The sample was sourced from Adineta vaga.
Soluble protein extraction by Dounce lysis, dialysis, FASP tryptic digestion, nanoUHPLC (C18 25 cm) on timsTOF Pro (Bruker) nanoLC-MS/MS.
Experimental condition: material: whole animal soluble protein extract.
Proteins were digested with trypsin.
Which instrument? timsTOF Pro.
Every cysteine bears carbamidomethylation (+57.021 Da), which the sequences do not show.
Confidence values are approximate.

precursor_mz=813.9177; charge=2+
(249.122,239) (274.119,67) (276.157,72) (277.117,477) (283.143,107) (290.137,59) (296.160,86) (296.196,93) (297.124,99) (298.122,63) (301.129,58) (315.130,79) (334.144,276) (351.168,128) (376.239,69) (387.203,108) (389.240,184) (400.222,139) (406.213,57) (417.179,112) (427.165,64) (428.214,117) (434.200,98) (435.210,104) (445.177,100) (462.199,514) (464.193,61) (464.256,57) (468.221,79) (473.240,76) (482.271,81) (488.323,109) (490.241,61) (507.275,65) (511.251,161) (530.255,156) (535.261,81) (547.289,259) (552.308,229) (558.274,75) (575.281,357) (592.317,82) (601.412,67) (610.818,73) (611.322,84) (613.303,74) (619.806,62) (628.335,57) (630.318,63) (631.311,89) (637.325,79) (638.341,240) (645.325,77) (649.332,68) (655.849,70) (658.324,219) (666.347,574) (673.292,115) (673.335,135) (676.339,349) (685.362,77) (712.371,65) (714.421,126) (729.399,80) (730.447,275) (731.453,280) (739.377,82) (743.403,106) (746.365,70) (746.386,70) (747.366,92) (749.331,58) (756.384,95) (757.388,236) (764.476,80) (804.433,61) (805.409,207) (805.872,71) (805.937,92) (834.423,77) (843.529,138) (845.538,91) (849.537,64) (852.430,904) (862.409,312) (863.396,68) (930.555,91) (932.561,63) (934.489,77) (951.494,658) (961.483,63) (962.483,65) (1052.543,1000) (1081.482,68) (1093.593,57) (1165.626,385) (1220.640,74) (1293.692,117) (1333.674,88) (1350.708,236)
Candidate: FEGQLTVWNYLEK
How sure: 99%
PTMs: none
Calculated mass: 1625.8090 Da
Mass error: +7.3 ppm
Order not shown by the fragments: F1-E2, E12-K13
Peak annotations: y2 = 276.16, y3 = 389.24, y4 = 552.31, y5 = 666.35, y6 = 852.43, y7 = 951.49, y8 = 1052.54, y9 = 1165.63, y10 = 1293.69, y11 = 1350.71, b2 = 277.12, b3 = 334.14, b4 = 462.20, b5 = 575.28, b6 = 676.34, b8 = 961.48, y5-NH3 = 649.33, y6-H2O = 834.42, y10-H2O 2+ = 638.34, b4-NH3 = 445.18, b6-H2O = 658.32, b7-H2O = 757.39, b11-H2O = 1333.67, a2 = 249.12, a5 = 547.29, precursor-NH3 2+ = 805.41, WN internal = 301.13, EGQ internal = 315.13, TVW internal = 387.20, GQLT internal = 400.22, EGQL internal = 428.21, WNY internal = 464.19, b8 13C = 962.48